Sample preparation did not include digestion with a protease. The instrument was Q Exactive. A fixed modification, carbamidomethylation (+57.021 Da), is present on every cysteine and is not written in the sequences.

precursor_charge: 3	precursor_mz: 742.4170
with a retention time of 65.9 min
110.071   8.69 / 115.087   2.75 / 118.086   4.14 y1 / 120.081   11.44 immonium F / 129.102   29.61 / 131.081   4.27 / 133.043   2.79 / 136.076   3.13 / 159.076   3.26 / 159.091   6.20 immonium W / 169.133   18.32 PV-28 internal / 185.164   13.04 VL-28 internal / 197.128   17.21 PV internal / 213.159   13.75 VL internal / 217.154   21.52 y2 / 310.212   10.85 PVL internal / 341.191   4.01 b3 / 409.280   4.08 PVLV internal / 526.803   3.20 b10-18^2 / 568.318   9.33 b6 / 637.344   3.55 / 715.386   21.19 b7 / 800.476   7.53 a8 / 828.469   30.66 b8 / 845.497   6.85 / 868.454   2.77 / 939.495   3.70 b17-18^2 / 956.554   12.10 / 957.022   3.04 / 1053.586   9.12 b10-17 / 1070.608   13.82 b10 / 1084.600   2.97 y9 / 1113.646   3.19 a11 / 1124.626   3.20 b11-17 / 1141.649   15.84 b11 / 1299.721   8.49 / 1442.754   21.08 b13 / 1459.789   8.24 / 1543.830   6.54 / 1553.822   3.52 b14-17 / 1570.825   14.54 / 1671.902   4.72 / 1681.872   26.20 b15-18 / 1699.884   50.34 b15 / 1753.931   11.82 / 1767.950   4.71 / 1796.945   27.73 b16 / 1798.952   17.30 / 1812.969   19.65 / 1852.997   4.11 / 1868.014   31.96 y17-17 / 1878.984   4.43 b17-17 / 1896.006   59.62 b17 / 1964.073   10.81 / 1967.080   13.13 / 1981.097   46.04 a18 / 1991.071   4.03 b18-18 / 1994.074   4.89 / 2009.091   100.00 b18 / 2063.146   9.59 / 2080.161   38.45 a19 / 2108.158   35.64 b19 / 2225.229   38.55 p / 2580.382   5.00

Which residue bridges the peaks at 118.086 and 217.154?
The difference is 99.068, which corresponds to valine (V), residue mass 99.068.

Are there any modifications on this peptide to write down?
Yes, it is modified: acetylation on the N-terminus.

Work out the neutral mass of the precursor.
The value is 2224.229 Da, the product of (m/z − 1.00728) and 3.

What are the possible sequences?
[+42.0106]-AARVGAFLKNAWDKEPVLVV [near certain]

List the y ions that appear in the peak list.
y1, y2 and y9.

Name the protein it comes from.
NADH dehydrogenase [ubiquinone] 1 alpha subcomplex subunit 3 (NDUFA3, O95167), residues 2 to 21.

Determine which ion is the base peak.
For m/z 2009.091, the assignment is b18: the first 18 residues (AARVGAFLKNAWDKEPVL), charge 1+.